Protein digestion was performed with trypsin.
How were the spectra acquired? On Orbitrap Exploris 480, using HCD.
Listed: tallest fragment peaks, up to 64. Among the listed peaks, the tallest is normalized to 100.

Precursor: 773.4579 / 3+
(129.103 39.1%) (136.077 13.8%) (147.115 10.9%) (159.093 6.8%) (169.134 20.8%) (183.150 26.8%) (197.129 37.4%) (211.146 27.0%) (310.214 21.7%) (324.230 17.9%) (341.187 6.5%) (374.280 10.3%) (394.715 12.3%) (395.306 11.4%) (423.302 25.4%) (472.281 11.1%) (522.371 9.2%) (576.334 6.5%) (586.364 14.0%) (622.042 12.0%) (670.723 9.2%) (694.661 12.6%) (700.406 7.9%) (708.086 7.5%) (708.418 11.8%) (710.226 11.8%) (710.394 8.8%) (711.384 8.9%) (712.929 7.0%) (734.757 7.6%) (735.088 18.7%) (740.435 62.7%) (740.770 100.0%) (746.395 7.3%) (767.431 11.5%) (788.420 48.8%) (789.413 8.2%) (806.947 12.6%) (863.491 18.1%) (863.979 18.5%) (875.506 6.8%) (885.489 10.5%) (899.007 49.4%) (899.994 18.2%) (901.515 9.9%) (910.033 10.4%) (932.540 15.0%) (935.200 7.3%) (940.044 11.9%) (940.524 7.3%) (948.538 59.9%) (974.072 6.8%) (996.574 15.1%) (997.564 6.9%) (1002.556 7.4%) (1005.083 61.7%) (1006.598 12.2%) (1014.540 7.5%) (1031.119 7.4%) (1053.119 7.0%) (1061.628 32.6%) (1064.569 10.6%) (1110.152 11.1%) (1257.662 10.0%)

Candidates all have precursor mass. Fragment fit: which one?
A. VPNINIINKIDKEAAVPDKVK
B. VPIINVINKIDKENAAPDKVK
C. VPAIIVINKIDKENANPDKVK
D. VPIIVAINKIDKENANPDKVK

VPIIVAINKIDKENANPDKVK, option D. Matching the b and y ions to the spectrum gives 7 for A, 10 for B, 12 for C and 18 for D.

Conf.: secure, 99%
Fragment matches: 740.770 is y20^3 isotope, 740.435 is y20^3, 1005.083 is y18^2, 948.538 is y17^2, 899.007 is y16^2, 129.103 is y1-H2O, 197.129 is b2, 1061.628 is y19^2, 211.146 is int PI, 183.150 is int PI-CO, 423.302 is b4, 310.214 is b3, 169.134 is a2, 863.491 is y15^2, 324.230 is int PII, 996.574 is y18-NH3^2, 586.364 is y5, 806.947 is y14^2, 708.418 is y19^3 isotope, 395.306 is a4, 1110.152 is y20^2, 472.281 is y4-NH3, 147.115 is y1, 885.489 is y8, 374.280 is y3, 1257.662 is y11, 522.371 is b5, 700.406 is y6, 1014.540 is y9, 708.086 is y19^3, 1053.119 is y19-NH3^2, 341.187 is int PDK